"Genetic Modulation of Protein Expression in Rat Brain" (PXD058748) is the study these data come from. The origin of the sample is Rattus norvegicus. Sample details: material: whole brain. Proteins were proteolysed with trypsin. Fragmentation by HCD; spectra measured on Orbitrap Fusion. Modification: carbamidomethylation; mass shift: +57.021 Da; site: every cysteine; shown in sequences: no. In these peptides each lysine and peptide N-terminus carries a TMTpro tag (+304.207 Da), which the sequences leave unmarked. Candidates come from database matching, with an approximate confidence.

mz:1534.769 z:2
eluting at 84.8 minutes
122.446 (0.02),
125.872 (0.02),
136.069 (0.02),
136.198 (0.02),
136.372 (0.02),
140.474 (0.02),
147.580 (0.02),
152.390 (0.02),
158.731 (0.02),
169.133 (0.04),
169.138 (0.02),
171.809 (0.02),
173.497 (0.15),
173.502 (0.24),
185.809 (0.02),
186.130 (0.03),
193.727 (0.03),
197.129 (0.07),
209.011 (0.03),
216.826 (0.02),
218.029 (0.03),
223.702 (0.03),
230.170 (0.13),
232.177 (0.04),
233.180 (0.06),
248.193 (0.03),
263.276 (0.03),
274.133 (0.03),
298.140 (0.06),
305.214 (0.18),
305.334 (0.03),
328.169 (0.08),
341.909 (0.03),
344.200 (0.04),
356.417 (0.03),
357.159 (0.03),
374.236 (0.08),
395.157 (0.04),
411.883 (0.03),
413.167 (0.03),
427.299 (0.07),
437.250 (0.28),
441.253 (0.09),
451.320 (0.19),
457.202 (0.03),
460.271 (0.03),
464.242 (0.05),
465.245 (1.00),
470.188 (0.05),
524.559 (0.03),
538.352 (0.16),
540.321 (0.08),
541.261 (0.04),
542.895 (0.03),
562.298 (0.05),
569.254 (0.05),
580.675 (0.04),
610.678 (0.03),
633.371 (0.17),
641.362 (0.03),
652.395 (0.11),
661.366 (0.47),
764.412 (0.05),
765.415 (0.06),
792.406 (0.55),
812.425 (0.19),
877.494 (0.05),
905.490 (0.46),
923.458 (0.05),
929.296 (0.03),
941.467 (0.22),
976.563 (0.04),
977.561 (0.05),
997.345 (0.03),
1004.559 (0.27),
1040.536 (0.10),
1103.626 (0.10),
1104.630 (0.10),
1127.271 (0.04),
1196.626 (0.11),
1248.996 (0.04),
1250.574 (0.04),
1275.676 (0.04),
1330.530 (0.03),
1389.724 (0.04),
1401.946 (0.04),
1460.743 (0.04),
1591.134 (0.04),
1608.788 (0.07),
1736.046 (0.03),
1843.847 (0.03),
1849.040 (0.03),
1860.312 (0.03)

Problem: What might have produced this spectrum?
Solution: CPVMLVVGDNAPAEDGVVECNSK
Posterior probability: 99%

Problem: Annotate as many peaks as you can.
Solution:
ion	m/z
y1	451.320
y2	538.352
y3	652.395
y4	812.425
y5	941.467
y6	1040.536
y8	1196.626
y12	1608.788
b1	465.245
b2	562.298
b3	661.366
b4	792.406
b5	905.490
b6	1004.559
b7	1103.626
b9	1275.676
b10	1389.724
b11	1460.743
y5-H2O	923.458
a1	437.250
a3	633.371
a4	764.412
a5	877.494
a6	976.563
internal PV-CO	169.133
internal PV	197.129
internal PAE	298.140
internal PVM	328.169
internal VML	344.200
internal PAED	413.167
internal PVML	441.253
internal PAEDG	470.188
internal PVMLV	540.321
internal PAEDGV	569.254
tag ion	305.214
b7 13C	1104.630

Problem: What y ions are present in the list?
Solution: y1, y2, y3, y4, y5, y6, y8 and y12.